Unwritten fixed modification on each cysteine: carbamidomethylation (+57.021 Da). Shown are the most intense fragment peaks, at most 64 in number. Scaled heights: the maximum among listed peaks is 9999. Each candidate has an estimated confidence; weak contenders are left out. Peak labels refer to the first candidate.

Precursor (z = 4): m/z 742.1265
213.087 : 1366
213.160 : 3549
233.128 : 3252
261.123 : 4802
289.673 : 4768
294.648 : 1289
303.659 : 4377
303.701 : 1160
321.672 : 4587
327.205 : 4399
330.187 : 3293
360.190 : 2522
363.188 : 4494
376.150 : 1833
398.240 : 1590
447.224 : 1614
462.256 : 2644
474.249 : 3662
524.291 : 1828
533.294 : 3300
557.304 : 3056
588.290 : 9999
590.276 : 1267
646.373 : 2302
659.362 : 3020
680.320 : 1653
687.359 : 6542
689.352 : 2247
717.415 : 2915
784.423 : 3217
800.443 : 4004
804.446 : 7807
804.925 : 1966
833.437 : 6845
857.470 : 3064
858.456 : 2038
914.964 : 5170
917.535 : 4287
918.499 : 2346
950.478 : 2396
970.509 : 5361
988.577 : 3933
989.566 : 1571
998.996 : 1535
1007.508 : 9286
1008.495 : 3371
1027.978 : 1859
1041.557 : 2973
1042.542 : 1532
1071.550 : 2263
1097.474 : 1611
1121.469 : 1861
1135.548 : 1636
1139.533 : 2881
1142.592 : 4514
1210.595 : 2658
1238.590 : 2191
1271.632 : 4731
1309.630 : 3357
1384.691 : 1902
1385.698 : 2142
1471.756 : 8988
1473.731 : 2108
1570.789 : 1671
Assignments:
* 557.304 = y5
* 784.423 = y7
* 970.509 = y8
* 1041.557 = y9
* 1142.592 = y10
* 1271.632 = y11
* 1471.756 = y13
* 474.249 = b4
* 588.290 = b5
* 294.648 = b5 2+
* 687.359 = b6
* 800.443 = b7
* 857.470 = b8
* 1135.548 = b10
* 524.291 = b5-CH4SO
* 1071.550 = b10-CH4SO
* 659.362 = a6
* 360.190 = PYV internal
* 376.150 = YDP internal
* 447.224 = PYVS internal
* 689.352 = PYVSIE internal
First choice: RLGM[+15.9949]NVLGYDPYVSIETAWNISSHVK
Chance of being right: 99%
Also possible: n/a
Chemical formula: C133H205N35O40S | Monoisotopic mass: 2964.4804 Da | Precursor error: -1.2 ppm | Explained intensity: 37% | Backbone bonds with an ion: 13 of 25 | Taxon: Streptococcus mutans

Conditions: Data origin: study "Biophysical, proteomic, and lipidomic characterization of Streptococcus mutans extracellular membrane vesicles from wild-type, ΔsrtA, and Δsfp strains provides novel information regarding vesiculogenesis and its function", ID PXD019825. The sample is from Streptococcus mutans serotype C. Sample conditions: material: cytoplasmic membrane; medium: Terleckyj defined medium; genotype: wild type. The peptides result from digestion with trypsin. These spectra were measured on Q Exactive HF.